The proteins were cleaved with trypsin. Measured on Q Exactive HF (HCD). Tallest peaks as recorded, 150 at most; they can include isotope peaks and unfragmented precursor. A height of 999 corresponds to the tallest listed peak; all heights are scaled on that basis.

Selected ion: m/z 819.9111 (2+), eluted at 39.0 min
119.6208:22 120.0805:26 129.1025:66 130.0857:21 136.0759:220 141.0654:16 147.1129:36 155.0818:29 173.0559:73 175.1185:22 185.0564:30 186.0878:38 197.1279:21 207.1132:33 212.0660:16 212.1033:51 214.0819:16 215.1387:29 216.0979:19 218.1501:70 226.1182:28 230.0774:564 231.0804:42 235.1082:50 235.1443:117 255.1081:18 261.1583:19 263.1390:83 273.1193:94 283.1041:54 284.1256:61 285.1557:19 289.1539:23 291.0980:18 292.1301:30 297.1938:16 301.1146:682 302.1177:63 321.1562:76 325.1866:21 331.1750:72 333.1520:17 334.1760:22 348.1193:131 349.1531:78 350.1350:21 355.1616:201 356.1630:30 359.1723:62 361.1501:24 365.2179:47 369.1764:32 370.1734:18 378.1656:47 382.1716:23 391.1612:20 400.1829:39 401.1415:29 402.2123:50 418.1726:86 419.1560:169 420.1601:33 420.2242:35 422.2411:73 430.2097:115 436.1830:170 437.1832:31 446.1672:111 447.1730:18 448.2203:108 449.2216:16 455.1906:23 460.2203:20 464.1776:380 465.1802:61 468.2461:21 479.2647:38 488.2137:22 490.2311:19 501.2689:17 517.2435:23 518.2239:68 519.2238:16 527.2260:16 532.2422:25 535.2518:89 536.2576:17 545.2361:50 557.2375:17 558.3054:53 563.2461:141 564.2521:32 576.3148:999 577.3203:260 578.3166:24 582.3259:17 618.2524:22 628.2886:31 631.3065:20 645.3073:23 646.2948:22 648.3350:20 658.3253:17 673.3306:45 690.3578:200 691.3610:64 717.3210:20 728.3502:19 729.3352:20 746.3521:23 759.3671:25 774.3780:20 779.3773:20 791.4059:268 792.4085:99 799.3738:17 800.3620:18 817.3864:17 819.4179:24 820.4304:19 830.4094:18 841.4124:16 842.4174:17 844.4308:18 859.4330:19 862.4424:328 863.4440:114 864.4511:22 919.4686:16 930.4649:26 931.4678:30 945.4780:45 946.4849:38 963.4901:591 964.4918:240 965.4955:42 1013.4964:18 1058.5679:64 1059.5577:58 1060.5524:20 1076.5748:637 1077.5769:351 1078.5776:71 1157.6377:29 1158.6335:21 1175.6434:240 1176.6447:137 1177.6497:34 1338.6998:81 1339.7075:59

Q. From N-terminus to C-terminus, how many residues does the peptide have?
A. 17 amino acid residues.

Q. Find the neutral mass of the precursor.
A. That works out to 1637.808 Da: (m/z − 1.00728) × 2.

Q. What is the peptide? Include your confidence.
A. DGGAYVLTATNPGGFAK
How sure: secure, 99%

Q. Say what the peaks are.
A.
immonium F 120.08
y1-H2O 129.10
y1-NH3 130.09
immonium Y 136.08
y1 147.11
internal PG 155.08
b2 173.06
internal GGA 186.09
internal LT-H2O 197.13
internal AY-CO 207.11
b3-H2O 212.07
internal NP 212.10
internal LT 215.14
internal TN 216.10
y2 218.15
b3 230.08
b3 M+1 231.08
internal AY 235.11
internal YV-CO 235.14
internal YV 263.14
a4 273.12
b4-H2O 283.10
internal GAY 292.13
b4 301.11
b4 M+1 302.12
internal AYV 334.18
internal GGAY 349.15
internal PGGF 359.17
y3 365.22
internal TNPG 370.17
y4 422.24
internal PGGFA 430.21
a5 436.18
a5 M+1 437.18
b5-H2O 446.17
b5-H2O M+1 447.17
b5 464.18
b5 M+1 465.18
y5 479.26
a6 535.25
a6 M+1 536.26
b6-H2O 545.24
b6 563.25
b6 M+1 564.25
y6 576.31
y6 M+1 577.32
b7-H2O 658.33
y7-NH3 673.33
y7 690.36
y7 M+1 691.36
b8-H2O 759.37
y8-NH3 774.38
y8 791.41
y8 M+1 792.41
b9-H2O 830.41
y9-H2O 844.43
y9 862.44
y9 M+1 863.44
y9 M+2 864.45
y10-H2O 945.48
y10-H2O M+1 946.48
y10 963.49
y10 M+1 964.49
y10 M+2 965.50
y11-H2O 1058.57
y11-NH3 1059.56
y11-NH3 M+1 1060.55
y11 1076.57
y11 M+1 1077.58
y11 M+2 1078.58
y12-H2O 1157.64
y12-H2O M+1 1158.63
y12 1175.64
y12 M+1 1176.64
y12 M+2 1177.65
y13 1338.70
y13 M+1 1339.71

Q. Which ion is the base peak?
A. The peak at m/z 576.3148 comes from y6, that is, the last 6 residues (PGGFAK), charge 1+.

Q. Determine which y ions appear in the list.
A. y1, y2, y3, y4, y5, y6, y7, y8, y9, y10, y11, y12 and y13.

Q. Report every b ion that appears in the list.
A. b2, b3, b4, b5 and b6.

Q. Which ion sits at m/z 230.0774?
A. Identity of m/z 230.0774: b3 - the first 3 residues (DGG), charge 1+.